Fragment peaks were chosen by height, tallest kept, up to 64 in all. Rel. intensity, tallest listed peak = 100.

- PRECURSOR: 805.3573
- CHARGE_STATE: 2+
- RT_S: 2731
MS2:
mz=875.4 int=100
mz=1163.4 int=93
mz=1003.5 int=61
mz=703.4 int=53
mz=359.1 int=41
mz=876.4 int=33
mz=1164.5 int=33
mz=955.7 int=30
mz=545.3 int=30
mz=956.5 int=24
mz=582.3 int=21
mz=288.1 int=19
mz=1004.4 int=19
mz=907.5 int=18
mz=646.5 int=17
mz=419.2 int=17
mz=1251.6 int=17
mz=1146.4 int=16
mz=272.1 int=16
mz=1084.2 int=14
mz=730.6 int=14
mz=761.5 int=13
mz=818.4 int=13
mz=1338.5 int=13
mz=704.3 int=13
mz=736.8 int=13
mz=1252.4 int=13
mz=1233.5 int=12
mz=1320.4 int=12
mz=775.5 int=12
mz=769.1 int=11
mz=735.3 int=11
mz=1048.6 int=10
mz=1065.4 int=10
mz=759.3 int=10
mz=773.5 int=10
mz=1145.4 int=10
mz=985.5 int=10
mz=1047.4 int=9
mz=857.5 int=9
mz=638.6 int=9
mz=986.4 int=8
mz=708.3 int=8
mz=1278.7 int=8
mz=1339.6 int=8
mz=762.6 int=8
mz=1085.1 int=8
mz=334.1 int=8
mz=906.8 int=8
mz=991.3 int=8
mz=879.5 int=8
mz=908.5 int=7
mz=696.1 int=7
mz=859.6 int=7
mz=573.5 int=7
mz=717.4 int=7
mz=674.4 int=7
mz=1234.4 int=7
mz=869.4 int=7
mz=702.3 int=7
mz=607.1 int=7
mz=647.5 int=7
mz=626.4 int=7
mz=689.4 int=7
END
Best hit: FS(+27.99)AIC(+57.02)QGDGTWSPR [75%]; (+27.99)-FSAIC(+57.02)QGDGTWSPR [15%]
Protein's organism: Homo sapiens
Neutral mass: 1608.700 Da
Peak identities, taking the likeliest candidate:
ion	m/z
y(2)	272.1
b(3)	334.1
y(3)	359.1
a(4)	419.2
y(4)	545.3
y(10)-H2O^2	573.5
y(10)^2	582.3
b(5)	607.1
y(5)	646.5
y(5)+i	647.5
y(12)^2	674.4
y(6)	703.4
y(6)+i	704.3
b(6)-H2O	717.4
b(6)	735.3
y(7)	818.4
y(8)	875.4
y(8)+i	876.4
a(8)	879.5
b(8)	907.5
b(8)+i	908.5
y(9)-H2O	985.5
y(9)	1003.5
y(9)+i	1004.4
b(10)-H2O	1047.4
b(10)	1065.4
y(10)-H2O	1145.4
y(10)-NH3	1146.4
y(10)	1163.4
y(10)+i	1164.5
b(11)-H2O	1233.5
b(11)	1251.6
b(11)+i	1252.4
b(12)-H2O	1320.4
b(12)	1338.5
b(12)+i	1339.6

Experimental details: Source species: Homo sapiens. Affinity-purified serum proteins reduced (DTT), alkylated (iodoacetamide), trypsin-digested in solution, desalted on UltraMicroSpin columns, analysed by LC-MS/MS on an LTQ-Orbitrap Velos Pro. The sample: material: serum; extract: affinity purification. For digestion, trypsin was used. Mass spectrometer: LTQ Orbitrap Velos. Fragmentation method: CID. Fragment masses are of low resolution, good to about 0.5 m/z.